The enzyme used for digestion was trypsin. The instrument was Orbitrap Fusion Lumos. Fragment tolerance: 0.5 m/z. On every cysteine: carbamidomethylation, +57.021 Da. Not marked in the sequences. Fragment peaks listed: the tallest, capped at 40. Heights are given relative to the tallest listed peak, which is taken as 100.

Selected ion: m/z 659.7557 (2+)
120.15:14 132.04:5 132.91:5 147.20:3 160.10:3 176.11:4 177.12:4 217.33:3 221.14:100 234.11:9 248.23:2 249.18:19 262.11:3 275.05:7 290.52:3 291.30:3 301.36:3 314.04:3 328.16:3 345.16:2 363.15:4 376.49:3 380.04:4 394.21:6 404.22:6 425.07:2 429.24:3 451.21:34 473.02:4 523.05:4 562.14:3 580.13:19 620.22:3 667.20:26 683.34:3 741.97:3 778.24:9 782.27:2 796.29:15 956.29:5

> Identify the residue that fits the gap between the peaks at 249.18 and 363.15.
The peaks are 113.97 apart, matching asparagine (N) with residue mass 114.04.

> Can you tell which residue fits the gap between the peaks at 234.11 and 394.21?
Spacing 160.10 -> cysteine (C) with carbamidomethylation, residue mass 160.03.

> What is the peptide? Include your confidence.
TFNCESEGCSK (confidence 99%)

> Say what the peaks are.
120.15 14 imm. F
132.04 5 ?
132.91 5 ?
147.20 3 y1
160.10 3 ?
176.11 4 ?
177.12 4 ?
217.33 3 ?
221.14 100 a2
234.11 9 y2
248.23 2 ?
249.18 19 b2
262.11 3 ?
275.05 7 ?
290.52 3 ?
291.30 3 ?
301.36 3 ?
314.04 3 ?
328.16 3 ?
345.16 2 b3-H2O
363.15 4 b3
376.49 3 ?
380.04 4 ?
394.21 6 y3
404.22 6 ?
425.07 2 ?
429.24 3 ?
451.21 34 y4
473.02 4 ?
523.05 4 b4
562.14 3 y5-H2O
580.13 19 y5
620.22 3 ?
667.20 26 y6
683.34 3 ?
741.97 3 ?
778.24 9 y7-H2O
782.27 2 ?
796.29 15 y7
956.29 5 y8

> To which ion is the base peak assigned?
For m/z 221.14, the assignment is a2: the first 2 residues (TF), charge 1+, minus CO.

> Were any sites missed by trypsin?
Missed sites: 0.

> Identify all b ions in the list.
b2, b3 and b4.

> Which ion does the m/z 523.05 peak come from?
Assignment for m/z 523.05: b4, i.e. the first 4 residues (TFNC), charge 1+.